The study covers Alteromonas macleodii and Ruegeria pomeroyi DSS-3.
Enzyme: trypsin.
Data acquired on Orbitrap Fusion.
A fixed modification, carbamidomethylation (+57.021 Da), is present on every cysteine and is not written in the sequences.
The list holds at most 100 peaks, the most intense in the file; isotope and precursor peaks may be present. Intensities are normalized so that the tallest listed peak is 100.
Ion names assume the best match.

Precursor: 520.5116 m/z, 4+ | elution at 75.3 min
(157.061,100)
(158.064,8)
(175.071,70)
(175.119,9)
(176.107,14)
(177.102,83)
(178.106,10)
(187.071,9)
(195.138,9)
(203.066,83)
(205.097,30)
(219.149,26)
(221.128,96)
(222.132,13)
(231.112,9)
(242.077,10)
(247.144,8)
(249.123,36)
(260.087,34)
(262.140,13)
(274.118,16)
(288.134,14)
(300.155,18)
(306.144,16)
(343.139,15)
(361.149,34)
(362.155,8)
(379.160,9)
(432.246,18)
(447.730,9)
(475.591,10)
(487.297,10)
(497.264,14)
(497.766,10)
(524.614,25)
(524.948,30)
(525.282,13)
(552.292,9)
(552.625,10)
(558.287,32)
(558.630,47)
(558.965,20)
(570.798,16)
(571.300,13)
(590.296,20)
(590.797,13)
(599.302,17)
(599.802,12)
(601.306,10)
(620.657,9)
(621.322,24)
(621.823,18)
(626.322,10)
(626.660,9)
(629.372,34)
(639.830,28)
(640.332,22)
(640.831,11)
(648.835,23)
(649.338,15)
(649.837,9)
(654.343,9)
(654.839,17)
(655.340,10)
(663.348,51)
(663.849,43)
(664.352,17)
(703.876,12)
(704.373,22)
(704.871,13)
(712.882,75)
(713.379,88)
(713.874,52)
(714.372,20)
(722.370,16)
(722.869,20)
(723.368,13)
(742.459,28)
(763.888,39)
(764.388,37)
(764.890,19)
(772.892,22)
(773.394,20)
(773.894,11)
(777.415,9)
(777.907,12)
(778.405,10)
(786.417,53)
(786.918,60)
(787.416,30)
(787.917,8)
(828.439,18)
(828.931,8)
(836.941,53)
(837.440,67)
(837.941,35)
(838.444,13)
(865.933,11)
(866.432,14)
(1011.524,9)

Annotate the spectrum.
262.14,y2 +DK
432.25,y4 +GL
1011.52,y9
663.35,y12++ +GTR
712.88,y13++ +V
475.59,y13+++
786.42,y14++ +F
524.61,y14+++
836.94,y15++ +T
626.32,y17+++ +GF
203.07,b2 +SD
260.09,b3 +G
654.34,y12-H2O++
654.84,y12-NH3++
703.88,y13-H2O++
704.37,y13-NH3++
777.42,y14-H2O++
777.91,y14-NH3++
242.08,b3-H2O
175.07,a2
288.13,int(GFT-H2O)
306.14,int(GFT)
524.95,y14+++ M+1
525.28,y14+++ M+2
626.66,y17+++ M+1
655.34,y12-NH3++ M+1
663.85,y12++ M+1
664.35,y12++ M+2
704.87,y13-NH3++ M+1
713.38,y13++ M+1
778.41,y14-NH3++ M+1
786.92,y14++ M+1
787.42,y14++ M+2
787.92,y14++ M+3
837.44,y15++ M+1
837.94,y15++ M+2
838.44,y15++ M+3

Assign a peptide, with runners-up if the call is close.
SDGFTFVGTRPNRPDGLDK
Probability: 0.99

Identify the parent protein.
Xanthine dehydrogenase family protein, large subunit (SPOA0414, Q5LKG7, Ruegeria pomeroyi), residues 8 to 26.

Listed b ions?
b2 and b3.

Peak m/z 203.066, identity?
The peak at m/z 203.066 is assigned to b2, which represents the first 2 residues (SD), charge 1+.